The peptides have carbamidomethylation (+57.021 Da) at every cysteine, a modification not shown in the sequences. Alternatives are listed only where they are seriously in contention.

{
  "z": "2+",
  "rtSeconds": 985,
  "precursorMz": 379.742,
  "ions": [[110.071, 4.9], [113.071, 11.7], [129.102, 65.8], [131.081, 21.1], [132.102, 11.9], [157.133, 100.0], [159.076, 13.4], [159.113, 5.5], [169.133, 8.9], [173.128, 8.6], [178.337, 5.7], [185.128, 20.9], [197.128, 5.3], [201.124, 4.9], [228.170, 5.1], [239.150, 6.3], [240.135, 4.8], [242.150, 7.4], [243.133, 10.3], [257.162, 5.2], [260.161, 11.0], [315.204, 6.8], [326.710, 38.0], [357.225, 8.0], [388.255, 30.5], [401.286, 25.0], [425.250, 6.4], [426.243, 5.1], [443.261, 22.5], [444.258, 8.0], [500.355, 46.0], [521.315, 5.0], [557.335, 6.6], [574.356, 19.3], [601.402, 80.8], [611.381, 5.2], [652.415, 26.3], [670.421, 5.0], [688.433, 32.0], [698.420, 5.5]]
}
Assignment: ALSVKQL [98%]
Modifications: none; Calculated mass: 757.4698 Da; Backbone bonds with an ion: 4 of 6; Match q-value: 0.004; Source protein: A-kinase anchor protein 4 (AKAP4, Q5JQC9); Peptide ends: one end was not made by the enzyme; Stretches of unproven order: A1-L2, S3-V4
Peaks accounted for:
* 132.102 = y1
* 260.161 = y2
* 388.255 = y3
* 574.356 = y5
* 185.128 = b2
* 242.150 = y2-H2O
* 243.133 = y2-NH3
* 157.133 = a2
* 315.204 = SVK internal
* 443.261 = SVKQ internal

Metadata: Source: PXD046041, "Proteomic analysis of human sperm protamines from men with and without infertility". The material is from Homo sapiens. Sample conditions: material: sperm; extract: acid-extracted protamines, gel bands of protamine 1 and 2. Enzyme used for proteolysis: chymotrypsin. For these measurements the instrument was Orbitrap Fusion Lumos.